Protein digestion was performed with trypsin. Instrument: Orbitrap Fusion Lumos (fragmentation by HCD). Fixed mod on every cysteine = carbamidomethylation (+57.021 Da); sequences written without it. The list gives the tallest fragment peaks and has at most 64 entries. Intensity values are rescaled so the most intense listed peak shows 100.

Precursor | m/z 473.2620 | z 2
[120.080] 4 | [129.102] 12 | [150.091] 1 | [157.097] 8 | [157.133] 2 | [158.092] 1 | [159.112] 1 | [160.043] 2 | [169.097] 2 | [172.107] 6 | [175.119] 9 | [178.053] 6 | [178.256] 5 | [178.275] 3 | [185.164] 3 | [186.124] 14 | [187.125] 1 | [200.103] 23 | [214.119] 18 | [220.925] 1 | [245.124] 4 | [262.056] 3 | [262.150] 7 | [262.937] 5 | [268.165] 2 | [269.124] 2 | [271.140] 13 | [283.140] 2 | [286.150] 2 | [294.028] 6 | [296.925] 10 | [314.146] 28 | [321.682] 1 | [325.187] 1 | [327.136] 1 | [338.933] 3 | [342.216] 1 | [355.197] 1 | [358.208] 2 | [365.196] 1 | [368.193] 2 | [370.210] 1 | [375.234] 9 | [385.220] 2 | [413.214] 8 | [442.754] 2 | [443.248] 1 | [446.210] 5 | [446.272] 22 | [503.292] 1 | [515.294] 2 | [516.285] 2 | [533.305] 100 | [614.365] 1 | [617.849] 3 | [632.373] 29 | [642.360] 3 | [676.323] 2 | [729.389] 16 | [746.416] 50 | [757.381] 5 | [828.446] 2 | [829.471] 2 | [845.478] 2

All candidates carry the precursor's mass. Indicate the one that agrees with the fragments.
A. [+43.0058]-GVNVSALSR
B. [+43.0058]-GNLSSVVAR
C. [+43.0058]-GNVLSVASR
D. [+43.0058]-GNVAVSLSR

Which one? A, [+43.0058]-GVNVSALSR. Matching the b and y ions to the spectrum gives 11 for A, 2 for B, 5 for C and 6 for D.

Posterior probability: 90%
Fragment matches: y1-NH3 158.092, a2 172.107, y1 175.119, VN-CO internal 186.124, VN-CO internal isotope 187.125, b2 200.103, VN internal 214.119, y2-NH3 245.124, y2 262.150, a3 286.150, b3 314.146, y3-NH3 358.208, y7-NH3++ 365.196, y3 375.234, a4 385.220, b4 413.214, y4 446.272, y5-H2O 515.294, y5 533.305, y6-H2O 614.365, y6 632.373, y7-NH3 729.389, y7 746.416, y8 845.478